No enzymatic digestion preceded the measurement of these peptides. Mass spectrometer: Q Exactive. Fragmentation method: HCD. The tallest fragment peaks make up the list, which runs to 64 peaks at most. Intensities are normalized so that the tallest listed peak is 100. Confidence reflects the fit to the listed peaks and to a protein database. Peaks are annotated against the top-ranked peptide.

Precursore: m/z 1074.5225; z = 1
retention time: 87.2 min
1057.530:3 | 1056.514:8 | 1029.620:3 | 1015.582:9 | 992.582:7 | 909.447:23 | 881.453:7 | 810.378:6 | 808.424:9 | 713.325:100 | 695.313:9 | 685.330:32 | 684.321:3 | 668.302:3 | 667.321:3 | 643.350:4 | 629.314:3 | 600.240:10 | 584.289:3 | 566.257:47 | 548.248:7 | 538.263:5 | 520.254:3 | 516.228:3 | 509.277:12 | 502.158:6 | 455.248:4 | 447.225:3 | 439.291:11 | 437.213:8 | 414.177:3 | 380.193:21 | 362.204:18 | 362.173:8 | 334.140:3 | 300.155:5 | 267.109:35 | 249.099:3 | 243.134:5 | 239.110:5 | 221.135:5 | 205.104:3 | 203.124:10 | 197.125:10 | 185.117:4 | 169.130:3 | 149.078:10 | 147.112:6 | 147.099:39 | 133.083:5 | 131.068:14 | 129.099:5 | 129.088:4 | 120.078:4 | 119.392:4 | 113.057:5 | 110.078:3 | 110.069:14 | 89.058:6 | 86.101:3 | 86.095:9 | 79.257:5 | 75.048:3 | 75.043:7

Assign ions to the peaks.
imm. L/I 86.095; imm. H 110.069; imm. F 120.078; EI internal 243.134; b(2) 267.109; EIG internal 300.155; GEF internal 334.140; y(3) 362.204; b(3) 380.193; b(4) 437.213; IGEF internal 447.225; y(4) 509.277; a(5) 538.263; b(5)-H2O 548.248; b(5) 566.257; a(6) 685.330; b(6)-H2O 695.313; b(6) 713.325; y(7) 808.424; b(7) 810.378; a(8) 881.453; b(8) 909.447; precursor-H2O 1056.514

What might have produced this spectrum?
HEIGEFPVF (confidence 0.99)

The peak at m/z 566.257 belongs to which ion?
m/z 566.257 is assigned as b(5), that is, the first 5 residues (HEIGE), charge 1+.

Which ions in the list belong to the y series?
y3, y4 and y7.

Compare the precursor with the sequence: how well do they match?
m/z (calc) = 1074.5255; error = -2.8 ppm.

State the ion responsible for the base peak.
m/z 713.325 corresponds to b(6), i.e. the first 6 residues (HEIGEF), charge 1+.